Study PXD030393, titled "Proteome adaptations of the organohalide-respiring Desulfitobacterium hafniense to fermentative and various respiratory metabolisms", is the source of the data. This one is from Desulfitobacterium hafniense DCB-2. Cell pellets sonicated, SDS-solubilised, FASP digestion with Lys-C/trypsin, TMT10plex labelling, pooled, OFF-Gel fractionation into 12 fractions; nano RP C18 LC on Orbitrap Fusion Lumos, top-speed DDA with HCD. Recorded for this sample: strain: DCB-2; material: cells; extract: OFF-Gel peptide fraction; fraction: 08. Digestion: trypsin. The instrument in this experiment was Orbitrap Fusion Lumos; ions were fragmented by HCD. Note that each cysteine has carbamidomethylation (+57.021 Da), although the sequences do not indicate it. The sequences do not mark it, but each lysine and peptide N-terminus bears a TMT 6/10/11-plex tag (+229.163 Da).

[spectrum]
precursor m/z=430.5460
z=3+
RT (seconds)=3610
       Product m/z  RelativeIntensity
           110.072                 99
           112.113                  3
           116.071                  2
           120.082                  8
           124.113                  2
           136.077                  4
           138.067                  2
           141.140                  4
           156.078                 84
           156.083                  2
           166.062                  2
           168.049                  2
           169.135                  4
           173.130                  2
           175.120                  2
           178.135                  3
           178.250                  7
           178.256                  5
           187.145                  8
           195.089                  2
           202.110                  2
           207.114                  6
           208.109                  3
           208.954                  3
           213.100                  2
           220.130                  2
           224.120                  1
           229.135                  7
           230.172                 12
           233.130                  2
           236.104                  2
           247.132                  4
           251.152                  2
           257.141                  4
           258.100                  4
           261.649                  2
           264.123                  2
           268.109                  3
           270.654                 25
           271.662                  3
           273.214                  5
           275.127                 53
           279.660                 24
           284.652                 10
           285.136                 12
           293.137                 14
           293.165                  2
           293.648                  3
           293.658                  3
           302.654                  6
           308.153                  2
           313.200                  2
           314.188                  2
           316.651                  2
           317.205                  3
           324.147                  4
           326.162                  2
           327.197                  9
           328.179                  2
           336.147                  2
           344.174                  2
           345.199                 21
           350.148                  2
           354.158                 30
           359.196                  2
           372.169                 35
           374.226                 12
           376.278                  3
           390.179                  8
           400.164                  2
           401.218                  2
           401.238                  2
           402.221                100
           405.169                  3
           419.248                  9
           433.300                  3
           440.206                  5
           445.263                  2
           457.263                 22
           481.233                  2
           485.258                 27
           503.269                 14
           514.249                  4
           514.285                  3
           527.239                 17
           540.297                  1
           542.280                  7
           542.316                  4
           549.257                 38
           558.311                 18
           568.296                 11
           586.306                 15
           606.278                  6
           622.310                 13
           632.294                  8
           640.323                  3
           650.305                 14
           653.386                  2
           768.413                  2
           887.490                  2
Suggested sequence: DGM(+15.99)TLSFHH
Confidence: very strong, 99%
Next best: none close
Modifications: oxidation on M3
Chemical formula: C53[13C]4H85N14[15N]O17S
Share of listed intensity explained: 65%
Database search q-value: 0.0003
Taxon: Desulfitobacterium hafniense
Residues whose order the peaks leave open: none
Interpreted peaks:
m/z 156.078: y1 +H
m/z 293.137: y2 +H
m/z 440.206: y3 +F
m/z 527.239: y4 +S
m/z 264.123: y4(2+)
m/z 640.323: y5 +L
m/z 345.199: b1 +D
m/z 402.221: b2 +G
m/z 549.257: b3 +M(+15.99)
m/z 650.305: b4 +T
m/z 138.067: y1-H2O
m/z 275.127: y2-H2O
m/z 622.310: y5-H2O
m/z 485.258: b3-CH4SO
m/z 586.306: b4-CH4SO
m/z 632.294: b4-H2O
m/z 317.205: a1
m/z 374.226: a2
m/z 257.141: int FH-CO
m/z 285.136: int FH
m/z 354.158: int SFH-H2O
m/z 372.169: int SFH
m/z 110.072: imm. H
m/z 120.082: imm. F
m/z 230.172: intact tag